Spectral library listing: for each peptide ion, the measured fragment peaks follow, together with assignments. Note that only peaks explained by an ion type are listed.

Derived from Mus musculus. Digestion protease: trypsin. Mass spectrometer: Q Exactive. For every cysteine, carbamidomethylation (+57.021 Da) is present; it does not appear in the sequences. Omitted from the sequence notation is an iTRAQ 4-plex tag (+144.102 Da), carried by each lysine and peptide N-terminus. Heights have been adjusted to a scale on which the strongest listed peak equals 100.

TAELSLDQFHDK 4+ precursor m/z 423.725
101.071;5.5(immonium Q)  102.055;6.2(immonium E)  110.071;25.5(immonium H)  120.081;8.5(immonium F)  145.108;16.5(tag ion)
173.129;41.1(internal-LS-CO)  183.113;3.1(internal-LS-H2O)  201.123;13.6(internal-LS)  216.098;1.7(internal-DQ-CO)  218.161;9.8(a1)
229.118;4.8(internal-LD)  244.093;24.1(internal-DQ)  246.157;19.1(b1)  253.093;6.8(internal-HD)  257.140;4.2(internal-FH-CO)
272.154;41.1(y3++)  285.134;7.0(internal-FH)  289.199;3.2(a2)  291.215;83.9(y1)  316.150;5.3(internal-SLD)
317.194;24.2(b2)  345.688;12.6(y4++)  357.177;5.3(internal-LDQ)  388.232;2.8(y2-H2O)  391.161;1.7(internal-DQF)
400.162;3.0(internal-FHD)  400.712;7.8(y5-H2O++)  401.205;19.3(y5-NH3++)  406.242;58.7(y2)  409.717;3.2(y5++)
418.242;24.8(a3)  428.225;2.5(b3-H2O)  446.237;100.0(b3)  458.719;2.5(y6-NH3++)  467.231;18.5(y6++)
523.773;5.0(y7++)  525.290;2.0(y3-H2O)  528.219;2.6(internal-DQFH)  531.326;4.7(a4)  541.306;4.0(b4-H2O)
543.301;47.6(y3)  559.321;17.7(b4)  567.288;3.1(y8++)  628.343;12.1(b5-H2O)  646.354;3.6(b5)
690.370;21.7(y4)  801.403;4.6(y5-NH3)  818.428;2.6(y5)  933.456;5.1(y6)
Probability correct: 99%

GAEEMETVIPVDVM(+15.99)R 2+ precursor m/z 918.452
112.087;4.9(immonium R-NH3)  145.108;6.3(tag ion)  158.092;7.9(y1-NH3)  169.134;6.2(internal-PV-CO)  174.135;11.3(a1)
175.119;50.8(y1)  197.129;5.1(internal-PV)  201.124;4.9(internal-TV)  202.130;17.9(b1)  245.173;20.2(a2)
258.157;4.4(y2-CH4SO)  273.168;32.7(b2)  312.155;30.6(internal-PVD)  357.224;73.4(y3-CH4SO)  374.217;24.9(a3)
402.211;78.5(b3)  411.224;16.5(internal-PVDV)  421.223;10.4(y3)  425.240;4.0(internal-IPVD)  472.253;5.2(y4-CH4SO)
503.258;21.0(a4)  513.243;5.9(b4-H2O)  531.253;100.0(b4)  634.301;11.7(a5)  662.295;34.0(b5)
668.373;63.9(y6-CH4SO)  732.372;14.1(y6)  763.343;9.1(a6)  773.329;5.3(b6-H2O)  781.457;26.1(y7-CH4SO)
791.337;47.7(b6)  874.373;44.4(b7-H2O)  880.526;14.9(y8-CH4SO)  886.455;12.3(prec-CH4SO++)  892.385;27.8(b7)
973.443;24.9(b8-H2O)  981.573;40.3(y9-CH4SO)  991.455;17.3(b8)  1104.541;8.8(b9)  1110.615;23.9(y10-CH4SO)
1241.658;17.8(y11-CH4SO)  1305.646;4.9(y11)  1370.691;11.0(y12-CH4SO)  1371.704;11.7(y12-CH4SO M+1)
Probability correct: 99%

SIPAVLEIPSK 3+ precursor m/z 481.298
102.055;10.2(immonium E)  145.108;32.5(tag ion)  157.097;3.6(internal-PS-CO)  169.097;5.3(internal-PA)  185.092;3.5(internal-PS)
185.165;6.7(internal-VL-CO)  213.160;3.4(internal-VL)  215.139;6.5(internal-LE-CO)  232.141;7.9(b1)  238.154;21.3(y3++)
243.134;8.6(internal-LE)  268.165;8.7(internal-PAV)  291.215;91.3(y1)  317.231;3.9(a2)  327.218;3.8(b2-H2O)
345.225;34.7(b2)  378.247;48.5(y2)  381.250;3.7(internal-IPAV)  442.278;4.5(b3)  457.289;5.3(y3-H2O)
475.300;100.0(y3)  485.322;6.5(a4)  510.291;6.0(internal-PAVLE)  513.316;56.6(b4)  584.390;10.3(a5)
588.384;6.3(y4)  612.385;65.6(b5)  725.469;17.6(b6)  854.511;15.3(b7)
Probability correct: 99%